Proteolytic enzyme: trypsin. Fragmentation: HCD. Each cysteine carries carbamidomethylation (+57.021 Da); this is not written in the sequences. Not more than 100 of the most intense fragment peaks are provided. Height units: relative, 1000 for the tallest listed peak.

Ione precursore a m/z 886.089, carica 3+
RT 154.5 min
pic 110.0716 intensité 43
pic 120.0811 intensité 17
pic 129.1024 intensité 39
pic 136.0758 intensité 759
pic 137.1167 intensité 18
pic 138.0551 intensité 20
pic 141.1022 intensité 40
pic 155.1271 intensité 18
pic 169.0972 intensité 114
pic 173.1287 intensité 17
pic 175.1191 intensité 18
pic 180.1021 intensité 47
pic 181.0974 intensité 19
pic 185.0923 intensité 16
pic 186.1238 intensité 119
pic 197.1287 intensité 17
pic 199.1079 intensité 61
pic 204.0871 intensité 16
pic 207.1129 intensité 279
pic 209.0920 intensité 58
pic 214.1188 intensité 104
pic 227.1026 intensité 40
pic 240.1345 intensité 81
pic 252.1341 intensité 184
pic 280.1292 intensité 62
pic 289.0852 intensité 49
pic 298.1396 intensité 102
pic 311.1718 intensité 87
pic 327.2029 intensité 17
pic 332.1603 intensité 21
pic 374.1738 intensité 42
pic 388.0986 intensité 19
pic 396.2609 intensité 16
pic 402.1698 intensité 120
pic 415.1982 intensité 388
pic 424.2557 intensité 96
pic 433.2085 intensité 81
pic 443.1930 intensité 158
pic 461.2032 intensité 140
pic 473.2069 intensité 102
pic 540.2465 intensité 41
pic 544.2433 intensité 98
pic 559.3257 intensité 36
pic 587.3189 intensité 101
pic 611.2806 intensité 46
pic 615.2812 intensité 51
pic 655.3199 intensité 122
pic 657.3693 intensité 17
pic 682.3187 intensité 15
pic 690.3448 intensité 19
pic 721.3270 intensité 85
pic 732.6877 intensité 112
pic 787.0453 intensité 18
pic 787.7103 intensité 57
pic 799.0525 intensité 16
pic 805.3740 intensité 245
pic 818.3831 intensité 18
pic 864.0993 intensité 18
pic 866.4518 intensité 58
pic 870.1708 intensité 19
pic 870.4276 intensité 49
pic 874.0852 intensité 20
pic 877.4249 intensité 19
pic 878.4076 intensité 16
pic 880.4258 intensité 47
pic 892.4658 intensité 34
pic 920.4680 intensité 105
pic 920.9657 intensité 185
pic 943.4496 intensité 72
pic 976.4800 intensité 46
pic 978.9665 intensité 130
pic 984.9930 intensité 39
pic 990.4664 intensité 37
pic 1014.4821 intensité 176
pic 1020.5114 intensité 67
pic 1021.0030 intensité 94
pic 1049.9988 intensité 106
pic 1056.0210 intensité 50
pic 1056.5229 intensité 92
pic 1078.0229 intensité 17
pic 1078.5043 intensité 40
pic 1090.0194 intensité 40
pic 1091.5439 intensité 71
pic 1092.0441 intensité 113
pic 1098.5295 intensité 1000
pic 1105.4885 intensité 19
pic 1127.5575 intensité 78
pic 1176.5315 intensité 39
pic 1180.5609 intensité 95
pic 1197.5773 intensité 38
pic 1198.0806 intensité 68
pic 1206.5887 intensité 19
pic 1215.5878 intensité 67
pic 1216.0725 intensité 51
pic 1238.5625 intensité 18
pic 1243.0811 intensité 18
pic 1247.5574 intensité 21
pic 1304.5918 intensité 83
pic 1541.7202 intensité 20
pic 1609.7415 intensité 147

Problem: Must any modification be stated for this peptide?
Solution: None.

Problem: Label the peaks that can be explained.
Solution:
175.1191  y1 +R
655.3199  y5
818.3831  y6 +Y
990.4664  y8 +TA
1105.4885  y9 +D
1176.5315  y10 +A
1304.5918  y12 +GA
721.3270  y13++ +H
1609.7415  y15 +PA
805.3740  y15++
943.4496  y17++ +LY
978.9665  y18++ +A
1014.4821  y19++ +A
1098.5295  y21++ +PA
787.0453  y22+++ +Y
227.1026  b2 +EP
298.1396  b3 +A
461.2032  b4 +Y
1049.9988  b21++
544.2433  y9-H2O++
615.2812  y11-H2O++
1090.0194  y21-NH3++
209.0920  b2-H2O
280.1292  b3-H2O
443.1930  b4-H2O
540.2465  b5-H2O
611.2806  b6-H2O
682.3187  b7-H2O
199.1079  a2
433.2085  a4
141.1022  internal PA-CO
169.0972  internal PA
214.1188  internal AAA
240.1345  internal PAA
311.1718  internal PAAA
327.2029  internal AAAL
332.1603  internal PAY
424.2557  internal PAAAL
587.3189  internal PAAALY
110.0716  imm H
136.0758  imm Y

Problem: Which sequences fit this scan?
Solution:
1. EPAYPAAALYPAHGAADTAYPYGYR (prob. 0.99)